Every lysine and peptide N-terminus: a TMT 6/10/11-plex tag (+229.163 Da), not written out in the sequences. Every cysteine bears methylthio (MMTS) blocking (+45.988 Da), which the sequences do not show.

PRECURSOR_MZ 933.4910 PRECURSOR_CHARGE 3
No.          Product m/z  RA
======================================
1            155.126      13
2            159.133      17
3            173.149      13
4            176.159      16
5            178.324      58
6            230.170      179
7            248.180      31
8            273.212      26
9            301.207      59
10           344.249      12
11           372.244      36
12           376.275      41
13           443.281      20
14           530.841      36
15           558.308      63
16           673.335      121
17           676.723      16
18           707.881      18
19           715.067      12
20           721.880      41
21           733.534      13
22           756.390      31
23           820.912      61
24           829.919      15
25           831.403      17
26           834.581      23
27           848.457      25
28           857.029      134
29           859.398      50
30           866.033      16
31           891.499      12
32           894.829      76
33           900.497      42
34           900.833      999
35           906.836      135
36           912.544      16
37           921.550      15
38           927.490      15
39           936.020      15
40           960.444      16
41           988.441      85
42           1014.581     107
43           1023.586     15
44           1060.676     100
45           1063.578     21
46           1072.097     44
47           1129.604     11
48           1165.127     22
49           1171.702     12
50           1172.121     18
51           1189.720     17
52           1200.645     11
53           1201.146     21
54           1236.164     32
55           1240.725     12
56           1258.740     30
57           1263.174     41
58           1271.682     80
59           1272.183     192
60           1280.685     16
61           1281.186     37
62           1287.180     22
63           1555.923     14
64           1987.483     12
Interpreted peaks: 376.275 = y1 +K; 733.534 = y2 +K; 834.581 = y3 +T; 1060.676 = y5 +PE; 530.841 = y5++; 1189.720 = y6 +E; 1063.578 = y12++; 301.207 = b1 +A; 372.244 = b2 +A; 443.281 = b3 +A; 558.308 = b4 +D; 673.335 = b5 +D; 859.398 = b7 +GE; 988.441 = b8 +E; 721.880 = b10++ +PK; 1171.702 = y6-H2O; 1258.740 = y7-H3PO4; 857.029 = y9-H3PO4++; 921.550 = y10-H3PO4++; 1014.581 = y12-H3PO4++; 1072.097 = y13-H3PO4++; 1129.604 = y14-H3PO4++; 1165.127 = y15-H3PO4++; 1200.645 = y16-H3PO4++; 756.390 = b11-H3PO4++; 820.912 = b12-H3PO4++; 273.212 = a1; 344.249 = a2; 831.403 = a7; 960.444 = a8; 900.833 = parent-H3PO4+++; 927.490 = parent-H2O+++; 230.170 = intact tag; 1201.146 = y16-H3PO4++ 13C
Leading candidate: AAADDGEEPKS[Phospho]EPETKK (confidence 99%)
Calculated monoisotopic mass: 2797.4558 Da; Error: -1.7 ppm; Intensity explained: 71%; Species: Mus musculus

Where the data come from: Sample: Mus musculus. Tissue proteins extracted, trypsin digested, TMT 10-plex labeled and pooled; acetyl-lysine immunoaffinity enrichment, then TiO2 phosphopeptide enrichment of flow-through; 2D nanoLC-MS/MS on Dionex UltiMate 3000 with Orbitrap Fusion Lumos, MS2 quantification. Conditions of this sample: strain: C57BL/6J; material: quadriceps muscle; extract: TiO2 phosphopeptide enrichment (acetyl-lysine flow-through); sex: female; mixed groups: young, aged, aged + Corylin, pooled reference. The enzyme used for digestion was trypsin. Instrument for these spectra: Orbitrap Fusion Lumos.